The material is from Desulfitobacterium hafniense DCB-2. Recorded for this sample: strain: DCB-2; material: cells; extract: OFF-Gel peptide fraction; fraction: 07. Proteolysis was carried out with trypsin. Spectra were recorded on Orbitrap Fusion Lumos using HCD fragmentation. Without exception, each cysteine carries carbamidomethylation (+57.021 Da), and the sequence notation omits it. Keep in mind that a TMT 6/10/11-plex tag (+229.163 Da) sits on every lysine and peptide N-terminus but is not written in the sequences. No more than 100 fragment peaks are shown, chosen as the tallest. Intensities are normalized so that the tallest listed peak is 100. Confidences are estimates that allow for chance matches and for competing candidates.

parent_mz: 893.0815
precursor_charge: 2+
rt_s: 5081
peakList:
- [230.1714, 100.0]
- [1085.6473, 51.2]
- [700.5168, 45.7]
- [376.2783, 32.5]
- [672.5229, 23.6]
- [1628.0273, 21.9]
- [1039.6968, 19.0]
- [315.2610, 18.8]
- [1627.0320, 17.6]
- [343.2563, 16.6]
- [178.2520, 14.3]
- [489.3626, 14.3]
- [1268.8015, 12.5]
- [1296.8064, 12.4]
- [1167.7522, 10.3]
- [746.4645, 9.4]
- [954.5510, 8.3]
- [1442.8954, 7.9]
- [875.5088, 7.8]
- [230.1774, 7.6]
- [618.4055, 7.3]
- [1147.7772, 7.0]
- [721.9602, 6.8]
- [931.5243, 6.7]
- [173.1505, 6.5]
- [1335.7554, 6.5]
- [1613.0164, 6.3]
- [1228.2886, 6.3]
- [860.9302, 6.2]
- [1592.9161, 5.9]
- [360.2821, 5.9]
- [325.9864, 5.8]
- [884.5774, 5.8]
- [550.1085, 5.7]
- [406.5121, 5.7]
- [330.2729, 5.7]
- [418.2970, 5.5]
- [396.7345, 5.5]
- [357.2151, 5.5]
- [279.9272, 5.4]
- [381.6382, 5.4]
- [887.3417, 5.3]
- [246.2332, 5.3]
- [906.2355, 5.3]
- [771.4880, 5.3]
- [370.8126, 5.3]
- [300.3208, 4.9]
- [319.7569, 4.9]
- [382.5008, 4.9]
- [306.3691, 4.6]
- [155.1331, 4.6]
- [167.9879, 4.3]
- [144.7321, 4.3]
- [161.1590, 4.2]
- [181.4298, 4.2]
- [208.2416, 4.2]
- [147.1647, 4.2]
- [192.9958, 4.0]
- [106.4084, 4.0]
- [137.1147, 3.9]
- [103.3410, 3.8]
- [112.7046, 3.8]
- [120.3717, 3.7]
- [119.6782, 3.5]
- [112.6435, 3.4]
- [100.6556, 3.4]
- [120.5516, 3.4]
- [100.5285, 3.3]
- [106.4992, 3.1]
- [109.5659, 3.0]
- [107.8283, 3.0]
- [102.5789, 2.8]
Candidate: LKPLEQELK (confidence 99%)
Modified residues: only the fixed ones
Precursor error: +5.8 ppm
Matched intensity: 56%
Bond coverage: 7 of 8
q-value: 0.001
Protein match: Uncharacterized protein (Dhaf_1738, B8FPX0)
Taxon: Desulfitobacterium hafniense
Order not fixed by the main ion series: P3-L4
Assignments: 230.17 [intact tag], 315.26 [a1], 343.26 [b1], 376.28 [y1], 489.36 [y2], 618.41 [y3], 672.52 [a2], 700.52 [b2], 721.96 [y8^2+], 746.46 [y4], 875.51 [y5], 1039.70 [b5], 1085.65 [y7], 1167.75 [b6], 1268.80 [a7], 1296.81 [b7], 1442.90 [y8]